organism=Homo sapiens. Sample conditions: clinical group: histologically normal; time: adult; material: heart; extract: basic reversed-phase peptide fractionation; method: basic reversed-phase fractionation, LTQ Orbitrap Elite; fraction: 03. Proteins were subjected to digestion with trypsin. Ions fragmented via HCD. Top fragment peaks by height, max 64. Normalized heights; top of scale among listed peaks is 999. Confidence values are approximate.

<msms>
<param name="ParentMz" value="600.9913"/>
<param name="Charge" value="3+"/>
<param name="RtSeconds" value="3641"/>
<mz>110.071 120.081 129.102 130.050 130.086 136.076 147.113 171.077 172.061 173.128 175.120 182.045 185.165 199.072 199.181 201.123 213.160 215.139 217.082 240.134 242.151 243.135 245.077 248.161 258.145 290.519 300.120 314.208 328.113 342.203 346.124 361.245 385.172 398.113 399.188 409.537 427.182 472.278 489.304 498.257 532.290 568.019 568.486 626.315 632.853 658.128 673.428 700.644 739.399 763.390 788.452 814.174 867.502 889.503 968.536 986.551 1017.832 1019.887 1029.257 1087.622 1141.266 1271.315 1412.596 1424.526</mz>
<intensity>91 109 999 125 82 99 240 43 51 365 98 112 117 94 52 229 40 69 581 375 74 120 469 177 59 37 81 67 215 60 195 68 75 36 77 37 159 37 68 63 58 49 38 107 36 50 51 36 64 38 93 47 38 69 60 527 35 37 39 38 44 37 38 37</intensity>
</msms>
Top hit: N(+0.98)ETVIEKPTDALQITK - almost certain
Modifications: deamidation on N1; Theoretical neutral mass: 1799.9517 Da; Cleavages seen: 10 of 15; Protein's organism: Homo sapiens; Observed mass: 1799.952 Da; Order taken from the database: N1-E2, V4-K7, A11-L12
Peak identities: 147.113 -> y1; 248.161 -> y2; 361.245 -> y3; 489.304 -> y4; 673.428 -> y6; 788.452 -> y7; 889.503 -> y8; 986.551 -> y9; 245.077 -> b2; 346.124 -> b3; 129.102 -> y1-H2O; 130.086 -> y1-NH3; 472.278 -> y4-NH3; 968.536 -> y9-H2O; 328.113 -> b3-H2O; 427.182 -> b4-H2O; 498.257 -> b9-H2O²⁺; 217.082 -> a2; 173.128 -> internal-TV-CO; 185.165 -> internal-VI-CO; 201.123 -> internal-TV; 213.160 -> internal-VI; 215.139 -> internal-IT; 240.134 -> internal-EK-H2O; 242.151 -> internal-LQ; 243.135 -> internal-IE; 258.145 -> internal-EK; 314.208 -> internal-TVI; 342.203 -> internal-VIE; 385.172 -> internal-PTDA; 626.315 -> internal-PTDALQ